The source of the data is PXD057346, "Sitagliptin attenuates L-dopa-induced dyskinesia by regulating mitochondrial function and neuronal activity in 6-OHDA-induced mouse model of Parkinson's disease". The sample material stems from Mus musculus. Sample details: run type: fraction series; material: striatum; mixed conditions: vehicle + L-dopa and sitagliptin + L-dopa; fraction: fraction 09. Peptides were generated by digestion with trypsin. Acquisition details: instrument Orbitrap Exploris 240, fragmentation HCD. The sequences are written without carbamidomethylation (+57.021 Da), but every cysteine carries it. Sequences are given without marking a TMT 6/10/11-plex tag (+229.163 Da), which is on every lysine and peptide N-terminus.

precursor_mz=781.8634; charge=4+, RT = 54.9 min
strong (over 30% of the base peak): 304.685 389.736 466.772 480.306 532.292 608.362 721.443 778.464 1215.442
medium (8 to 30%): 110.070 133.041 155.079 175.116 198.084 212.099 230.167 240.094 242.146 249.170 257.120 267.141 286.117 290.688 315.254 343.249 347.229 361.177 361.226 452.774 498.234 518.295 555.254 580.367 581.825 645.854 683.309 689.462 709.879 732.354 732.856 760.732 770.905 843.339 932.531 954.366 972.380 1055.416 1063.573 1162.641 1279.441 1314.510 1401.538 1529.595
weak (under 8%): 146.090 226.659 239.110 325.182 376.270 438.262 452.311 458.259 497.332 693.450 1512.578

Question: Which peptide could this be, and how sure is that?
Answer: IHQIGPGMVQQIQSVCM(+15.99)ECQGHGER
ID confidence: 99%
Other candidates: none in contention

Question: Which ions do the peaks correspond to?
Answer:
175.12: y1
361.18: y3
498.23: y4
555.25: y5
683.31: y6
843.34: y7
972.38: y8
1279.44: y10
343.25: b1
480.31: b2
608.36: b3
304.69: b3^2
721.44: b4
361.23: b4^2
778.46: b5
389.74: b5^2
438.26: b6^2
932.53: b7
466.77: b7^2
1063.57: b8
532.29: b8^2
1162.64: b9
581.83: b9^2
645.85: b10^2
709.88: b11^2
954.37: y8-H2O
1055.42: y9-CH4SO
1215.44: y10-CH4SO
1314.51: y11-CH4SO
1401.54: y12-CH4SO
1529.60: y13-CH4SO
458.26: b7-NH3^2
315.25: a1
452.31: a2
580.37: a3
693.45: a4
155.08: internal GP
212.10: internal GPG
242.15: internal QI
257.12: internal QQ
286.12: internal PGM
325.18: internal IGPG
110.07: Imm-H
133.04: Imm-C(cam)
230.17: tag ion

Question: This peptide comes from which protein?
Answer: DnaJ homolog subfamily A member 1 (Dnaja1, P63037), residues 162 to 186.